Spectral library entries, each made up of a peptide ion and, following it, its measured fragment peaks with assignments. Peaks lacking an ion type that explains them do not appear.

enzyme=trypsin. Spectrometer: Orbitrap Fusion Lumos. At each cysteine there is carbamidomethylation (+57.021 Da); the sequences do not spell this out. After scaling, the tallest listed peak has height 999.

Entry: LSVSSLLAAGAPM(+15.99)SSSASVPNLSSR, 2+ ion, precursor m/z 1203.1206
175.119|58 y1
201.122|56 b2
270.143|60 int. SSL-H2O
288.156|73 int. SSL
314.208|58 int. SLL
325.187|59 int. PNL
349.183|125 y3
456.243|61 b5-H2O
569.330|95 b6-H2O
587.342|113 b6
673.362|999 y6
772.432|79 y7
859.466|79 y8
1017.521|67 y10
1104.567|99 y11
1191.610|63 y12
1371.690|795 y14-CH4SO
1435.670|418 y14
1499.747|189 y16-CH4SO
1563.734|84 y16
1570.785|252 y17-CH4SO
Estimated confidence: 98%

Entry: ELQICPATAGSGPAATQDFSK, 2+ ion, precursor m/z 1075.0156
101.071|401 Q immonium
129.065|72 int. AG
133.043|99 C(cam) immonium
169.097|81 int. PA
214.155|132 int. LQ-CO
215.139|176 a2
225.123|277 b2-H2O
234.145|96 y2
242.148|215 int. LQ
243.134|118 b2
252.135|100 int. PAT-H2O
270.144|105 int. PAT
329.126|163 int. CPA
353.181|999 b3-H2O
371.192|899 b3
381.210|116 y3
402.181|77 int. QIC
466.267|121 b4-H2O
484.278|137 b4
496.241|116 y4
607.270|79 y5-NH3
725.346|395 y6
796.380|282 y7
964.478|469 y9
1021.498|451 y10
1108.530|198 y11
1165.542|614 y12
1236.588|272 y13
1337.626|244 y14
1408.658|79 y15
1505.720|800 y16
Estimated confidence: 99%

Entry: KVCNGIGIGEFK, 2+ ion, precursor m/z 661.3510
101.107|55 a1
120.080|189 F immonium
129.102|999 y1-H2O
130.086|140 y1-NH3
147.113|281 y1
187.070|58 int. GE
210.158|53 b2-H2O
228.169|65 b2
276.168|68 y2-H2O
277.153|63 y2-NH3
294.180|512 y2
332.100|70 int. CNG
405.210|82 y3-H2O
480.244|381 y4
593.328|88 y5
650.350|507 y6
672.344|74 b6
712.340|57 b7-NH3
729.366|85 b7
763.428|78 y7
814.455|54 a8
820.459|166 y8
842.463|90 b8
899.464|111 b9
934.494|220 y9
1000.516|81 a10
1011.488|51 b10-NH3
1028.520|149 b10
1076.504|129 y10-H2O
1094.526|761 y10
1175.569|124 b11
1193.602|359 y11
Estimated confidence: 99%

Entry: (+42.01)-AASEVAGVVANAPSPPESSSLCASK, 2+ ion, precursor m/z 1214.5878
185.092|69 b2
234.145|61 y2
254.114|190 b3-H2O
272.123|102 b3
305.184|80 y3
324.154|51 int. PPE
383.156|552 b4-H2O
401.165|667 b4
465.212|175 y4
482.226|80 b5-H2O
500.234|999 b5
553.260|60 b6-H2O
571.271|581 b6
628.294|932 b7
665.327|114 y6
727.360|259 b8
752.372|78 y7
826.425|73 b9
839.390|117 y8
1065.500|78 y10
1082.550|222 b12
1145.516|74 y11-NH3
1162.543|999 y11
1346.639|345 y13
1417.668|140 y14
Estimated confidence: 99%

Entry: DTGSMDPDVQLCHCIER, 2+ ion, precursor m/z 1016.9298
104.052|42 M immonium
175.118|92 y1
199.070|77 b2-H2O
213.086|194 int. DP
217.081|120 b2
219.080|49 int. SM
247.073|82 int. MD
256.093|132 b3-H2O
304.160|59 y2
312.155|79 int. PDV
334.106|49 int. SMD
343.123|131 b4-H2O
361.138|93 b4
391.129|132 int. GSMD
417.246|61 y3
440.213|68 int. PDVQ
549.746|58 y8-NH3(2+)
577.278|132 y4
713.836|181 y11(2+)
874.362|387 y6
987.446|469 y7
1115.506|432 y8
1214.571|419 y9
1329.601|61 y10
1426.651|999 y11
Estimated confidence: 99%